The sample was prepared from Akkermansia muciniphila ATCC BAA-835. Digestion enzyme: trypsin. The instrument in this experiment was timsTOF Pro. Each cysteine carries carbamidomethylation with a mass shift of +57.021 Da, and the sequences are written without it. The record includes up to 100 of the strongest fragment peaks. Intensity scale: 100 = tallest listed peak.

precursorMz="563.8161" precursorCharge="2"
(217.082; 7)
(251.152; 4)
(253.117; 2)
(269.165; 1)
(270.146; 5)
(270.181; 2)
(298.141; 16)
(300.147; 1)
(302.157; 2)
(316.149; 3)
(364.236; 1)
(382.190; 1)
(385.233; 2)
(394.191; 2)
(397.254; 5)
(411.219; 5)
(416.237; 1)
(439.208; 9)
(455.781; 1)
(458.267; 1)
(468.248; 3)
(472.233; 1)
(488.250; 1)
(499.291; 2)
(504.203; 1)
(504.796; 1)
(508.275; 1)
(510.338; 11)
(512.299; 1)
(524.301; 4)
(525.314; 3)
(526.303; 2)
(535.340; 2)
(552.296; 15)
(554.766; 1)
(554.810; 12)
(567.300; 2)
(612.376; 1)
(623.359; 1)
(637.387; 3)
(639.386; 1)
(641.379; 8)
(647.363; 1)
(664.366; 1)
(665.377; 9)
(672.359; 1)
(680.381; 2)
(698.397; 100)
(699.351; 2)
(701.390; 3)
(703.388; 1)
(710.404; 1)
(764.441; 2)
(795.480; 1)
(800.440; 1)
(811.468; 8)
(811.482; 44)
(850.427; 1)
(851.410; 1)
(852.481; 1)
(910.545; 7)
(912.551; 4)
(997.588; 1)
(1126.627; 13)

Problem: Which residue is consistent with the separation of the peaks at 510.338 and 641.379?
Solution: They sit 131.041 apart, and that matches methionine (M) (residue mass 131.040).

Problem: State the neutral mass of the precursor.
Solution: By the relation M = (m/z − 1.00728) × 2, M is 1125.618 Da.

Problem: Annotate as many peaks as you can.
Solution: {"397.25": "y3 +HIK", "510.34": "y4 +L", "641.38": "y5 +M", "698.40": "y6 +G", "811.48": "y7 +I", "910.55": "y8 +V", "455.78": "y8++", "997.59": "y9 +S", "499.29": "y9++", "217.08": "b2 +ES", "316.15": "b3 +V", "298.14": "b3-H2O", "411.22": "b4-H2O", "468.25": "b5-H2O", "554.81": "p-H2O++", "1126.63": "p", "270.18": "internal-VIG", "364.24": "internal-LHI", "382.19": "internal-MLH", "439.21": "internal-GMLH"}

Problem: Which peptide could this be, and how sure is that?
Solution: ESVIGMLHIK
Assignment confidence: very strong, 99%

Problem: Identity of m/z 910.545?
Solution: The ion at m/z 910.545 is y8, corresponding to the last 8 residues (VIGMLHIK), charge 1+.

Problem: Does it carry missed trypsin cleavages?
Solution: None present.